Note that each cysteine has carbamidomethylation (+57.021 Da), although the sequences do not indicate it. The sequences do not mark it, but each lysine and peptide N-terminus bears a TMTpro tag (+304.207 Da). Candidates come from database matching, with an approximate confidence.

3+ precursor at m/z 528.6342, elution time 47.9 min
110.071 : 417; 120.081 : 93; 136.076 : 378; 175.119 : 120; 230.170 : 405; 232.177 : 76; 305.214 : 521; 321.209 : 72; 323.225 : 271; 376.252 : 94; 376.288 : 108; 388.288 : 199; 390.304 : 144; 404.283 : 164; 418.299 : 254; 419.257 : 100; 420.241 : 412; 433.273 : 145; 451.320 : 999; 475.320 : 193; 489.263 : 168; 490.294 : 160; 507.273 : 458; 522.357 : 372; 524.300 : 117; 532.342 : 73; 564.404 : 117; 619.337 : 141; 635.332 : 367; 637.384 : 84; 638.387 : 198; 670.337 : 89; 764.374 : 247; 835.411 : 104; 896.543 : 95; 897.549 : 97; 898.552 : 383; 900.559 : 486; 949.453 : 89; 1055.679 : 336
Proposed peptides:
* DSQEANLAK - 0.99
Chemical formula: C55[13C]14H116N14[15N]4O23
Theoretical neutral mass: 1582.8812 Da
Explained intensity: 40%
Backbone bonds with an ion: 8 of 8
Protein match: Emopamil-binding protein-like (Ebpl, Q9D0P0)
Location: 195-203
Protein's organism: Mus musculus
Observed mass: 1582.881 Da
Fragment matches:
110.071 : 417 <n/a>; 120.081 : 93 <n/a>; 136.076 : 378 <n/a>; 175.119 : 120 <n/a>; 230.170 : 405 <n/a>; 232.177 : 76 <n/a>; 305.214 : 521 <cleaved tag>; 321.209 : 72 <n/a>; 323.225 : 271 <n/a>; 376.252 : 94 <n/a>; 376.288 : 108 <n/a>; 388.288 : 199 <n/a>; 390.304 : 144 <n/a>; 404.283 : 164 <n/a>; 418.299 : 254 <n/a>; 419.257 : 100 <n/a>; 420.241 : 412 <b1>; 433.273 : 145 <n/a>; 451.320 : 999 <y1>; 475.320 : 193 <n/a>; 489.263 : 168 <b2-18>; 490.294 : 160 <n/a>; 507.273 : 458 <b2>; 522.357 : 372 <y2>; 524.300 : 117 <n/a>; 532.342 : 73 <n/a>; 564.404 : 117 <n/a>; 619.337 : 141 <n/a>; 635.332 : 367 <b3>; 637.384 : 84 <n/a>; 638.387 : 198 <n/a>; 670.337 : 89 <n/a>; 764.374 : 247 <b4>; 835.411 : 104 <b5>; 896.543 : 95 <n/a>; 897.549 : 97 <n/a>; 898.552 : 383 <n/a>; 900.559 : 486 <n/a>; 949.453 : 89 <b6>; 1055.679 : 336 <n/a>

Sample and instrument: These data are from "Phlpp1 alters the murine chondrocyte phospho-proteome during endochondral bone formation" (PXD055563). In terms of species, the sample is from Mus musculus. Conditions of this sample: material: chondrocytes; extract: total protein (unenriched); fraction: 08. Protein digestion was performed with trypsin. Tandem mass spectra were obtained on Orbitrap Fusion Lumos.